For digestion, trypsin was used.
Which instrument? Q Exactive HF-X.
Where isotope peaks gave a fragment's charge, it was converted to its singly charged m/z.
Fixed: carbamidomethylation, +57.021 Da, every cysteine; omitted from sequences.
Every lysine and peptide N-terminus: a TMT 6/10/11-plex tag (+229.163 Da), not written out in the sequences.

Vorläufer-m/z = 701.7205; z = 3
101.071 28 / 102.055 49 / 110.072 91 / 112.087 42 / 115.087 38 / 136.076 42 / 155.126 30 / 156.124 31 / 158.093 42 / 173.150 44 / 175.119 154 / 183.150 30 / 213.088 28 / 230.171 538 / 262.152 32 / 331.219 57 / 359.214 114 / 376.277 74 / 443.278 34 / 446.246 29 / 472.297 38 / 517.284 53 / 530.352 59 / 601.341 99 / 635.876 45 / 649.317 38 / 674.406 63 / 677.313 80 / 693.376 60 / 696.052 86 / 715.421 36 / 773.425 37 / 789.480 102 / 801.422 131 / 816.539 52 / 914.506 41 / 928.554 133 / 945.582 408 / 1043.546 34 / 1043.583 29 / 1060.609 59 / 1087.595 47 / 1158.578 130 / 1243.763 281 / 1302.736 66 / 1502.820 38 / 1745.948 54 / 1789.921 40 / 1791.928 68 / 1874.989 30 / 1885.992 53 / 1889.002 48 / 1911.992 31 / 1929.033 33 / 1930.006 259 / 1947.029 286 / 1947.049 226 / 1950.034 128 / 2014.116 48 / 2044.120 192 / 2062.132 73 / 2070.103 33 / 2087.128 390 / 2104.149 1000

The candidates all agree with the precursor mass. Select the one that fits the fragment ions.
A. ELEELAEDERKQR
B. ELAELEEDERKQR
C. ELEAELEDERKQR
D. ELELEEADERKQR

ELEAELEDERKQR, labeled C. Matched ions (b and y): 12 for A, 10 for B, 14 for C and 11 for D.

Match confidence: high, 99%
Peak labels:
y1: 175.12
y4: 816.54
y5: 945.58
y6: 1060.61
y8: 1302.74
y10: 1502.82
b1: 359.21
b2: 472.30
b3: 601.34
b5: 801.42
b6: 914.51
b7: 1043.55
b8: 1158.58
b12: 1929.03
y1-NH3: 158.09
y5-NH3: 928.55
y6-NH3: 1043.58
a1: 331.22
a5: 773.43
parent-NH3³⁺: 696.05
Imm-Q: 101.07
Imm-E: 102.06
Imm-R-NH3: 112.09
tag ion: 230.17